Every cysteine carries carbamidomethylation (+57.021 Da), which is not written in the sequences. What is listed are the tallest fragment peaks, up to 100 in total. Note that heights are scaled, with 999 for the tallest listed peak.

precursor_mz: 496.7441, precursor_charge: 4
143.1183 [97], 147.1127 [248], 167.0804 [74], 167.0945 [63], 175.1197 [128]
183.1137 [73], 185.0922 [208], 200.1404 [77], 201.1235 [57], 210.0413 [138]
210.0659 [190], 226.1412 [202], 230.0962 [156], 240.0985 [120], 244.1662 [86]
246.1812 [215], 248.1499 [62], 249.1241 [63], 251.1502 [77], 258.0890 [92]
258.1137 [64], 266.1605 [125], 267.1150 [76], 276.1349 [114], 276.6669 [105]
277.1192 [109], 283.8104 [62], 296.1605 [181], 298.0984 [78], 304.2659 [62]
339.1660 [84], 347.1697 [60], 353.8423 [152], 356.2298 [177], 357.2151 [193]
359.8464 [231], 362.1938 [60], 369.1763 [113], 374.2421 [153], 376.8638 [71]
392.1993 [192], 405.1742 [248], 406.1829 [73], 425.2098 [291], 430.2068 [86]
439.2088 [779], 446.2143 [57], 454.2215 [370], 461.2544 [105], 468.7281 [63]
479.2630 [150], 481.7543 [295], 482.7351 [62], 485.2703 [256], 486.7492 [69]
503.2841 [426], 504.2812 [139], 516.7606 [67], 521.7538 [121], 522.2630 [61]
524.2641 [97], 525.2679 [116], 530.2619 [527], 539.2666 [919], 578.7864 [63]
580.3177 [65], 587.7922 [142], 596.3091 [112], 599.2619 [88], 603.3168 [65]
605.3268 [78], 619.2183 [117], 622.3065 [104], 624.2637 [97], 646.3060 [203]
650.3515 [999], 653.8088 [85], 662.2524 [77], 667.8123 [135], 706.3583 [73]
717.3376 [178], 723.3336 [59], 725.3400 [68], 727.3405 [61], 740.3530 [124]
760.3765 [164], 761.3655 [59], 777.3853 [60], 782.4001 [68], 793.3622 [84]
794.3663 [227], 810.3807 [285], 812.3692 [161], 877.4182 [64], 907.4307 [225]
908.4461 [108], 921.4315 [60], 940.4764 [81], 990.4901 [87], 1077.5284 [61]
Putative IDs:
1. HKNVTCHLSPCFEQVK [very strong]
Modifications: only the fixed ones; Chemical formula: C85H134N26O25S2; Calculated monoisotopic mass: 1982.9455 Da; Cleavages seen: 12 of 15; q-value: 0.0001; Taxon: Toxoplasma gondii; Measured neutral mass: 1982.947 Da; Order not shown by the fragments: H1-K2, N3-T5
Labelled peaks:
m/z 147.1127: y1
m/z 167.0804: int SP-H2O
m/z 183.1137: int VT-H2O
m/z 185.0922: int SP
m/z 201.1235: int VT
m/z 230.0962: int PC-CO
m/z 246.1812: y2
m/z 248.1499: b2-H2O
m/z 249.1241: int FE-CO
m/z 251.1502: int HL
m/z 258.0890: int PC
m/z 266.1605: b2
m/z 277.1192: int FE
m/z 298.0984: int CH
m/z 356.2298: y3-H2O
m/z 357.2151: y3-NH3
m/z 359.8464: b9(3+)
m/z 362.1938: b3-H2O
m/z 374.2421: y3
m/z 392.1993: b10(3+)
m/z 405.1742: int FEQ
m/z 430.2068: b7-H2O(2+)
m/z 439.2088: b7(2+)
m/z 454.2215: y7(2+)
m/z 461.2544: b4-H2O
m/z 485.2703: y4-H2O
m/z 486.7492: b8-H2O(2+)
m/z 503.2841: y4
m/z 530.2619: b9-H2O(2+)
m/z 539.2666: b9(2+)
m/z 578.7864: b10-H2O(2+)
m/z 580.3177: b5
m/z 587.7922: b10(2+)
m/z 650.3515: y5
m/z 667.8123: b11(2+)
m/z 723.3336: b6-NH3
m/z 740.3530: b6
m/z 793.3622: y6-NH3
m/z 794.3663: y13-NH3(2+)
m/z 810.3807: y6
m/z 877.4182: b7
m/z 907.4307: y7
m/z 990.4901: b8
m/z 1077.5284: b9

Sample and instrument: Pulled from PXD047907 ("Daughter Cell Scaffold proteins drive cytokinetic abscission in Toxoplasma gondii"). The biological source of the sample is Toxoplasma gondii GT1. The sample: material: tachyzoites. Enzymatic digestion was performed using trypsin. The instrument in this experiment was Q Exactive.